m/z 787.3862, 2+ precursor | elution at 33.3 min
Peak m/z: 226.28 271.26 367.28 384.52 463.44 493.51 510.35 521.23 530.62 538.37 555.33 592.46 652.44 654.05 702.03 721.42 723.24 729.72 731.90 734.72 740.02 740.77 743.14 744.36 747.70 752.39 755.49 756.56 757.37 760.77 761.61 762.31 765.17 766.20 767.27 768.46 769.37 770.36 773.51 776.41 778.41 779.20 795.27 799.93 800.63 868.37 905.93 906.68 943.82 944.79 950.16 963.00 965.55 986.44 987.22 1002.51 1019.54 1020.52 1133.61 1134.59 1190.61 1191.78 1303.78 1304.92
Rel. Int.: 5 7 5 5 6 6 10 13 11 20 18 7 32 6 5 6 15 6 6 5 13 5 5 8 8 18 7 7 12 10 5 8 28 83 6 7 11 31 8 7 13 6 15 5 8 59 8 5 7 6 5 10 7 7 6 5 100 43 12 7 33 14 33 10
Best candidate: K(carb)VLGNPSNEEMNAK (uncertain, 60%); or (carb)-KVLGNPSNEEMNAK (outside chance, 25%); or something unlisted (outside chance, 15%)
These differ only in where the modification sits.
Protein: Myosin light chain 1/3, skeletal muscle isoform (Myl1, P05977) | Protein's organism: Mus musculus | Observed mass: 1572.758 Da
Peak annotations (first sequence): y4 (463.44) | y5 (592.46) | y6 (721.42) | y9 (1019.54) | y9²⁺ (510.35) | y10 (1133.61) | y11 (1190.61) | y12 (1303.78) | y13²⁺ (702.03) | b2 (271.26) | b5 (555.33) | b6 (652.44) | y9-NH3 (1002.51) | b3-NH3 (367.28) | b5-NH3 (538.37) | b9-NH3 (965.55) | parent-H2O²⁺ (778.41) | y9+i (1020.52) | y10+i (1134.59) | y11+i (1191.78) | y12+i (1304.92)

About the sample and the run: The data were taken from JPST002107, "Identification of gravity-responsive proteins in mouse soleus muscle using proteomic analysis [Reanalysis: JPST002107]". The sample was obtained from Mus musculus. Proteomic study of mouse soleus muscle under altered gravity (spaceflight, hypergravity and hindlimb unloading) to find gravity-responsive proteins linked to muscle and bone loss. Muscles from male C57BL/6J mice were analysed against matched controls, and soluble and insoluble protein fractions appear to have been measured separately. Sample conditions: strain: C57BL/6J; material: soleus muscle; treatment: hindlimb unloading. Digestion enzyme: trypsin. The experiment used LTQ Orbitrap Elite as its mass spectrometer. Low-resolution MS/MS; allow 0.5 m/z on fragment masses.